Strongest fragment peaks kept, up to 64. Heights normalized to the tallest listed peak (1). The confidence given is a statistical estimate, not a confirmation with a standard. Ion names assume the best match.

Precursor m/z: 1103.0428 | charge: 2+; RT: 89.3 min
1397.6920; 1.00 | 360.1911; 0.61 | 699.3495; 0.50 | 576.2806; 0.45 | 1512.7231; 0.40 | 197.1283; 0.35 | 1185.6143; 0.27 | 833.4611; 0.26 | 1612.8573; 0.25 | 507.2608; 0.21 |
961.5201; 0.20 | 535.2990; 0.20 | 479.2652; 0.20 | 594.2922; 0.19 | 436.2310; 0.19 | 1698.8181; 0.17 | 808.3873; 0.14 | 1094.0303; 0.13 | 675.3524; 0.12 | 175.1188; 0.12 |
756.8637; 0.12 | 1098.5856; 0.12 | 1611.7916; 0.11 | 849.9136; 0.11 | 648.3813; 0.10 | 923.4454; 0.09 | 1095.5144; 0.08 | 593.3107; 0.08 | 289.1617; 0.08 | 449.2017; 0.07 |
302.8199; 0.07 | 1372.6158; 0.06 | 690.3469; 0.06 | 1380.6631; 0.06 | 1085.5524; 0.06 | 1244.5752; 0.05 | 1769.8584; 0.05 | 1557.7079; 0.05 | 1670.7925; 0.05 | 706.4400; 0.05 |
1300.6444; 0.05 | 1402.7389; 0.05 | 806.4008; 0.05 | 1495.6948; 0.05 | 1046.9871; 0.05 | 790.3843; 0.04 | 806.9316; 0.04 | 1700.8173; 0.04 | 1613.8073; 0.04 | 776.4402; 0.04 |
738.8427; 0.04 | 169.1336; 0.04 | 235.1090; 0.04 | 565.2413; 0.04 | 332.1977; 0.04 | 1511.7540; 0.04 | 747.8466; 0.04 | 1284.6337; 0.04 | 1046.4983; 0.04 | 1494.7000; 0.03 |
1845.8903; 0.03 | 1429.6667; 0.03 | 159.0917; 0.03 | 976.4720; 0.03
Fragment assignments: y1 = 175.1188 | y2 = 289.1617 | y3 = 436.2310 | y4 = 535.2990 | y5 = 648.3813 | y6 = 776.4402 | y7 = 833.4611 | y8 = 961.5201 | y9 = 1098.5856 | y10 = 1185.6143 | y10(2+) = 593.3107 | y11 = 1300.6444 | y12 = 1397.6920 | y12(2+) = 699.3495 | y13 = 1512.7231 | y13(2+) = 756.8637 | y14 = 1611.7916 | y14(2+) = 806.4008 | y15 = 1698.8181 | y15(2+) = 849.9136 | y16 = 1845.8903 | y16(2+) = 923.4454 | b2 = 197.1283 | b3 = 360.1911 | b4 = 507.2608 | b5 = 594.2922 | b7 = 808.3873 | b12 = 1372.6158 | b14 = 1557.7079 | b15 = 1670.7925 | b16 = 1769.8584 | y12-NH3 = 1380.6631 | y12-H2O(2+) = 690.3469 | y13-H2O = 1494.7000 | y13-NH3 = 1495.6948 | b5-H2O = 576.2806 | b6-H2O = 675.3524 | b7-H2O = 790.3843 | a2 = 169.1336 | a3 = 332.1977 | a4 = 479.2652 | precursor-H2O(2+) = 1094.0303 | int(FS) = 235.1090 | int(FSVD) = 449.2017
Candidate sequences:
1. (+26.02)-LGYFSVDPDSHQGQIVFNR 0.75

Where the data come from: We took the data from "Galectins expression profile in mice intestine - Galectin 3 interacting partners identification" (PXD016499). Taxon: Mus musculus. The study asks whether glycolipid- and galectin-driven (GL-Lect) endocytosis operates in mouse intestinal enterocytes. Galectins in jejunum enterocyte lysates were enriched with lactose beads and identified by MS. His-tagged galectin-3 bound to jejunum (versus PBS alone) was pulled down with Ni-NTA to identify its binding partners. Experimental condition: strain: C57BL/6; material: jejunum enterocytes. Proteolytic enzyme: trypsin. The fragments were produced by HCD.